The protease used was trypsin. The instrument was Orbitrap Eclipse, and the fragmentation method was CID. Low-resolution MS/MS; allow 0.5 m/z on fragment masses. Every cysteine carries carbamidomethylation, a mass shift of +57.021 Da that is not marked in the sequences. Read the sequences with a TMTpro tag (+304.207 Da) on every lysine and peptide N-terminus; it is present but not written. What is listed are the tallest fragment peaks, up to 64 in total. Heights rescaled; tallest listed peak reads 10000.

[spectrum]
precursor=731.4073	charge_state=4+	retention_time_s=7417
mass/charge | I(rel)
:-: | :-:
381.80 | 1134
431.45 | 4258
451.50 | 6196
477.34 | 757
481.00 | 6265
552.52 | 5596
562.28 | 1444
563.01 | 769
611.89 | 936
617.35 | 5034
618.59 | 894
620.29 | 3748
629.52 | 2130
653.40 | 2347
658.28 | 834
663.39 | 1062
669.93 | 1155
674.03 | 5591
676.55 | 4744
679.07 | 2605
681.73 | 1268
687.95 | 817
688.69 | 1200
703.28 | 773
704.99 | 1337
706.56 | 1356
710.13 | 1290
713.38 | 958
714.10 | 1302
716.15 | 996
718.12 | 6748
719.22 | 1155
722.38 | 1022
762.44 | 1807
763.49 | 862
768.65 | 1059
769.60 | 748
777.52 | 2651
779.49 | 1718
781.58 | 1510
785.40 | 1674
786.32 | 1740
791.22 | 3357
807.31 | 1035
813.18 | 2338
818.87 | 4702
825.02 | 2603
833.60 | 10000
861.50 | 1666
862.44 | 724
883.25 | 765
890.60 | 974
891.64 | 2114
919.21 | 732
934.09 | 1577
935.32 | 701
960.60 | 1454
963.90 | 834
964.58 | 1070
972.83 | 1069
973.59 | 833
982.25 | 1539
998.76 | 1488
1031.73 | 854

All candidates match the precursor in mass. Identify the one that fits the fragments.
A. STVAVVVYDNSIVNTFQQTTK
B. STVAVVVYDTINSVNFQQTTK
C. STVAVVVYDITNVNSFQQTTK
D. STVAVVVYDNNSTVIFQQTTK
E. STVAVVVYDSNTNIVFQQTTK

STVAVVVYDITNVNSFQQTTK, labeled C.

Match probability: 0.99
Peak identities:
431.45 b6++
451.50 y1
552.52 y2
629.52 y8++
653.40 y3
663.39 b4
676.55 b10++
718.12 b11-H2O++
762.44 b5
781.58 y4
786.32 y11++
833.60 b13++
861.50 b6
862.44 b6 M+1
890.60 b14++
934.09 b15++
960.60 b7
982.25 y14++
1031.73 y15++